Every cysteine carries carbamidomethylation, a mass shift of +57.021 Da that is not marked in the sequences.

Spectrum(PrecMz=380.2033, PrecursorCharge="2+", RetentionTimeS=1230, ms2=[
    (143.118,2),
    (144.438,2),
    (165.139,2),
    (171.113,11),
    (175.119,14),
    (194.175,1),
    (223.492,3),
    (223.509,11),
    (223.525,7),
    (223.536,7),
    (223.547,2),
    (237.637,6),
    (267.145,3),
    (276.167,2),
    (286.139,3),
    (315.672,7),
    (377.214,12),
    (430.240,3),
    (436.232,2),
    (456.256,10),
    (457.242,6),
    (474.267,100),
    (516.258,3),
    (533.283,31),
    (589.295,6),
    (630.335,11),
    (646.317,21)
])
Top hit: LGDPTTR, almost certain
Formula: C31H54N10O12; Theoretical neutral mass: 758.3923 Da; Mass error: -0.3 ppm; Backbone bonds with an ion: 6 of 6; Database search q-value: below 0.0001; Stretches of unproven order: none
Fragment ions:
a2	143.118
b2	171.113
y1	175.119
y4 2+	237.637
y2	276.167
b3	286.139
y3	377.214
y4-H2O	456.256
y4-NH3	457.242
y4	474.267
y5	589.295
y6	646.317

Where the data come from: The biological source of the sample is Cajanus cajan. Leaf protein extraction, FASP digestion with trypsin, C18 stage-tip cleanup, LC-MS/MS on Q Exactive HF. The protein sample was treated with trypsin for digestion. Acquisition was done on Q Exactive HF.